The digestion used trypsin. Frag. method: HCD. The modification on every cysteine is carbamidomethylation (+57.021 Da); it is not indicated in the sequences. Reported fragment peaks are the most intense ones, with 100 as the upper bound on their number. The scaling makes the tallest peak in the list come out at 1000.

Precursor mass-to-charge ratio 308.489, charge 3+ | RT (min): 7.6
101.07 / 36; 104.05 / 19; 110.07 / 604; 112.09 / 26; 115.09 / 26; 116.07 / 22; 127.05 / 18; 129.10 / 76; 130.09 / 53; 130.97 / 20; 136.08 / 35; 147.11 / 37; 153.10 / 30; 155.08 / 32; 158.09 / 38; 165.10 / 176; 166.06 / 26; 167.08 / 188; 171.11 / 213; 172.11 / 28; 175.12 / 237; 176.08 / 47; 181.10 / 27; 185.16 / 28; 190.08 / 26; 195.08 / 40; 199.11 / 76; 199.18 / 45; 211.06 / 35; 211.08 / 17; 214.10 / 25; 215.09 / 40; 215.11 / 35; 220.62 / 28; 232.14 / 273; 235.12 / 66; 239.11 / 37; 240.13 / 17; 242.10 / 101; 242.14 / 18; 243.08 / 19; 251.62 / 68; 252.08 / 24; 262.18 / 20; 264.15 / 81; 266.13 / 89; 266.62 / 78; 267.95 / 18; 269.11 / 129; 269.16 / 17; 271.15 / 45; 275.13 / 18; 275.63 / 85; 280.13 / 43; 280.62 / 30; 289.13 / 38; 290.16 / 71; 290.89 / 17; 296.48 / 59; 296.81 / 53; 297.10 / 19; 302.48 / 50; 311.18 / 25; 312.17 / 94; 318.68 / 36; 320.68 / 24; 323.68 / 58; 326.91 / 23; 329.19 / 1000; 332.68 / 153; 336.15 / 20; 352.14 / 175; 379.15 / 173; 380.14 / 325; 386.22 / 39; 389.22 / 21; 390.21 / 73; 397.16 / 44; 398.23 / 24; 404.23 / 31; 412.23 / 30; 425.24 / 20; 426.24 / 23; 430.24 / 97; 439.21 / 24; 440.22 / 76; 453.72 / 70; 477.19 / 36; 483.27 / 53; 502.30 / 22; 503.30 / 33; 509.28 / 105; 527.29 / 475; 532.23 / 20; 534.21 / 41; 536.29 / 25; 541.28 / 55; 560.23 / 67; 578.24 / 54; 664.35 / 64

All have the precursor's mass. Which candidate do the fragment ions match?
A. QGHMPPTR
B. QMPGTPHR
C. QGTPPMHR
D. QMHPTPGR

Answer: D (QMHPTPGR).

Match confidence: almost certain
Peak assignments:
y3	329.19
immonium H	110.07
y5	527.29
b3-NH3	380.14
y2	232.14
y1	175.12
internal PT-CO	171.11
y3²⁺	165.10
b3-H2O	379.15
y6²⁺	332.68
internal MH	269.11
y5-H2O	509.28
b2-H2O	242.10
y4	430.24
y3-NH3	312.17
y5²⁺	264.15
internal PT	199.11
internal HP	235.12
y6	664.35
y6-H2O²⁺	323.68
b5-NH3	578.24
precursor-H2O³⁺	302.48
b3	397.16
y1-NH3	158.09
b5-H2O²⁺	289.13
b4-NH3	477.19
a1	101.07
y2-NH3	215.11
internal PG	155.08
y4-H2O	412.23
internal PT-H2O	181.10
immonium R-NH3	112.09
b3-H2O²⁺	190.08
y3-H2O	311.18
immonium M	104.05
b2-NH3	243.08